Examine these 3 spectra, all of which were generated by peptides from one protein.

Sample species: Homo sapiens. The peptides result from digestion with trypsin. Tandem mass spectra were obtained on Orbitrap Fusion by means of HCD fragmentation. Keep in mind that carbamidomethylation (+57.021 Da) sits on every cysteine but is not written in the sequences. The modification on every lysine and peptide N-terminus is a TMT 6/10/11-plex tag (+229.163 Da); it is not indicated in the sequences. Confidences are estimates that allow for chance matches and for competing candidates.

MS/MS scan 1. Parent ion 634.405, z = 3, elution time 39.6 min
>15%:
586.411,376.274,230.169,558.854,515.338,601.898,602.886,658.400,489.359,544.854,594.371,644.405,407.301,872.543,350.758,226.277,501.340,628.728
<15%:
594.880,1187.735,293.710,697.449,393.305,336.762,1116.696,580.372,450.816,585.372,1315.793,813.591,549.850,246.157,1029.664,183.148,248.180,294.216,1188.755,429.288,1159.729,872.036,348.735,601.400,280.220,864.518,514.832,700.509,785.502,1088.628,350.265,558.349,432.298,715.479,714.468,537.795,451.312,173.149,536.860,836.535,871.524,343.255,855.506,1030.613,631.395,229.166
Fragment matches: 376.274 y1; 489.359 y2; 586.411 y3; 293.710 y3^2; 714.468 y4; 785.502 y5; 872.543 y6; 294.216 b1^2; 700.509 b2; 350.758 b2^2; 813.591 b3; 407.301 b3^2; 450.816 b4^2; 1029.664 b5; 515.338 b5^2; 1116.696 b6; 558.854 b6^2; 1187.735 b7; 594.371 b7^2; 1315.793 b8; 658.400 b8^2; 697.449 y4-17; 855.506 y6-17; 549.850 b6-18^2; 585.372 b7-18^2; 628.728 parent-17^3; 230.169 tag ion
Interpretation: KLLSESAQPLK (firm)

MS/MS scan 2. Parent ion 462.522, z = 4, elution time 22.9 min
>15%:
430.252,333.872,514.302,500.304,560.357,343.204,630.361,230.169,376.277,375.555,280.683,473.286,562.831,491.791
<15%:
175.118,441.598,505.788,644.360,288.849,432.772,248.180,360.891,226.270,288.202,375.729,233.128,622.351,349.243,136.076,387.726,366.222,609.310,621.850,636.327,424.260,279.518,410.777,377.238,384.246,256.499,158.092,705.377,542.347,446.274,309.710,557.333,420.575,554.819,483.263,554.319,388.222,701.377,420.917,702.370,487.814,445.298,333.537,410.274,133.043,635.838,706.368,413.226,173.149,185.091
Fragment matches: 376.277 y1; 560.357 y3; 280.683 y3^2; 384.246 b4^2; 256.499 b4^3; 432.772 b5^2; 288.849 b5^3; 514.302 b6^2; 343.204 b6^3; 562.831 b7^2; 375.555 b7^3; 644.360 b8^2; 445.298 y2-18; 446.274 y2-17; 542.347 y3-18; 483.263 y6-18^2; 375.729 b4-17^2; 424.260 b5-17^2; 505.788 b6-17^2; 554.319 b7-17^2; 635.838 b8-17^2; 136.076 Y immonium; 230.169 tag ion; 554.819 b7-17^2+i
Interpretation: RRPQPYPYPSK (good)

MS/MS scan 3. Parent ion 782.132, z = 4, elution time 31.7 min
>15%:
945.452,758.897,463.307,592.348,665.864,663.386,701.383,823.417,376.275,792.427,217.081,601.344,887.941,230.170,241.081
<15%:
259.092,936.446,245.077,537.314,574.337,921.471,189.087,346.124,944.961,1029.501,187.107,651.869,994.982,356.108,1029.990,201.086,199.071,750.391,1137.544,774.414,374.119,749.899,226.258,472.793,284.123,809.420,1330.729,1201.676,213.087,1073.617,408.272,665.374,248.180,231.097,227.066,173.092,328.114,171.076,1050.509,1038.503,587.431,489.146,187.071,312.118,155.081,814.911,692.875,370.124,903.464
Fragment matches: 376.275 y1; 463.307 y2; 592.348 y3; 663.386 y4; 792.427 y5; 921.471 y6; 1050.509 y7; 1137.544 y8; 587.431 b1; 408.272 b3^2; 472.793 b4^2; 1073.617 b5; 537.314 b5^2; 1201.676 b6; 601.344 b6^2; 1330.729 b7; 665.864 b7^2; 701.383 b8^2; 758.897 b9^2; 823.417 b10^2; 887.941 b11^2; 945.452 b12^2; 994.982 b13^2; 1038.503 b14^2; 574.337 y3-18; 774.414 y5-18; 903.464 y6-18; 692.875 b8-17^2; 814.911 b10-17^2; 936.446 b12-18^2; 1029.501 b14-18^2; 1029.990 b14-17^2; 173.092 internal EA-28; 187.071 internal AD; 187.107 internal VS; 189.087 internal SE-28; 199.071 internal SE-18; 201.086 internal EA; 217.081 internal SE; 227.066 internal DE-18; 231.097 internal EE-28; 241.081 internal EE-18; 245.077 internal DE; 259.092 internal EE; 328.114 internal SEE-18; 346.124 internal SEE; 356.108 internal DEE-18; 374.119 internal DEE; 489.146 internal DEED; 230.170 tag ion
Interpretation: KVEEEQEADEEDVSEEEAESK (firm)

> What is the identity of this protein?
Thioredoxin-related transmembrane protein 1 (TMX1, Q9H3N1).

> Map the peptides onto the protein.
RRPQPYPYPSK (212-222), KLLSESAQPLK (223-233), KVEEEQEADEEDVSEEEAESK (234-254).

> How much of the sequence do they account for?
The protein has 280 residues and they cover 43 of them (15%).